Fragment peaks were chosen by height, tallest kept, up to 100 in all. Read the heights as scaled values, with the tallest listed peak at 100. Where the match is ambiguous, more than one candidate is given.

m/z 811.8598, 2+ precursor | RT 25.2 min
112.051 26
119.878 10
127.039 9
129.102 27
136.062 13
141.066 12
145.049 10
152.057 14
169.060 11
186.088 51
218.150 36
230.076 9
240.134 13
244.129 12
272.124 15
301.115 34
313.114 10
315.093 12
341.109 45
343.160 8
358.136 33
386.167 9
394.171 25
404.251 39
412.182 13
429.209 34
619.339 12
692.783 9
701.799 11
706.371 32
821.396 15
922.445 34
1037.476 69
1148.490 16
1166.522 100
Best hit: ANDGVEDTDSSQSVAK
P(correct): 99%
Calculated monoisotopic mass: 1621.7067 Da
Intensity explained: 69%
Bonds covered: 11 of 15
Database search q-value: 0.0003
Precursor neutral mass: 1621.705 Da
Stretches of unproven order: A1-N2, S11-Q12, S13-V14, A15-K16
Fragment matches: 218.150 [y2]; 404.251 [y4]; 619.339 [y6]; 706.371 [y7]; 821.396 [y8]; 922.445 [y9]; 1037.476 [y10]; 1166.522 [y11]; 186.088 [b2]; 301.115 [b3]; 358.136 [b4]; 129.102 [y1-H2O]; 169.060 [b2-NH3]; 341.109 [b4-NH3]; 230.076 [internal-ND]; 272.124 [internal-DGV]; 386.167 [internal-NDGV]

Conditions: The biological source of the sample is Drosophila melanogaster. The protease here was trypsin. Spectra were acquired by HCD fragmentation; the instrument was Q Exactive.